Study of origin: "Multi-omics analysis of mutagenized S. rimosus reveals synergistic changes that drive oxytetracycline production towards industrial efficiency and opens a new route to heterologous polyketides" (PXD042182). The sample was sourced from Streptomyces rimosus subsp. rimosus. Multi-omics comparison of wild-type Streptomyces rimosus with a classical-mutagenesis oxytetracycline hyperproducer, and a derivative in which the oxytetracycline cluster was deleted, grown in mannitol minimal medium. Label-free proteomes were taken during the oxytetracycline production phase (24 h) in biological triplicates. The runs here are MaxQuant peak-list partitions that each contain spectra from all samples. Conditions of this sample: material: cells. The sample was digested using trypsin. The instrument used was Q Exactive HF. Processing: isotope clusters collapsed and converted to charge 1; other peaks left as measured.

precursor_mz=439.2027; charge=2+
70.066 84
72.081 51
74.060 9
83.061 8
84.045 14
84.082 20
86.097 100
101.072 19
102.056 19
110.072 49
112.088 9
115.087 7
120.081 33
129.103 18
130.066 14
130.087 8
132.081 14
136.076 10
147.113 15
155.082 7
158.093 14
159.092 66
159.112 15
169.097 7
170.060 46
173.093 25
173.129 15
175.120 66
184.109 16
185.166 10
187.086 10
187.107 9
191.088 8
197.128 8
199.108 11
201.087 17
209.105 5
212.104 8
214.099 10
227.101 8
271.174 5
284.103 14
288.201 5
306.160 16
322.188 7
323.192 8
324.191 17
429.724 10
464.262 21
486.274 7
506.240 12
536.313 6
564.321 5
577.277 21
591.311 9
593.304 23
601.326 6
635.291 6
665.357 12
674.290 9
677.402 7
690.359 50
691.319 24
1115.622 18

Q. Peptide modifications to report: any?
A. No, nothing to report.

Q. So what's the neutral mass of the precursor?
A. 876.391 Da; that is (m/z − 1.00728) times 2.

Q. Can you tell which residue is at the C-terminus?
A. Arginine (R).

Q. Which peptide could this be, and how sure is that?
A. WNAAEMR (confidence 99%)

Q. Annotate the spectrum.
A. Imm-E-H2O 84.045; Imm-E 102.056; Imm-R-NH3 112.088; y1-NH3+ 158.093; Imm-W 159.092; y1+ 175.120; b2-NH3+ 284.103; y2+ 306.160; y4+ 506.240; y5+ 577.277; y6-NH3+ 674.290; y6+ 691.319

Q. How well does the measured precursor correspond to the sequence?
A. With a calculated m/z of 439.2029, the error comes to -0.4 ppm.

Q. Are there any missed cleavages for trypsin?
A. No site was missed.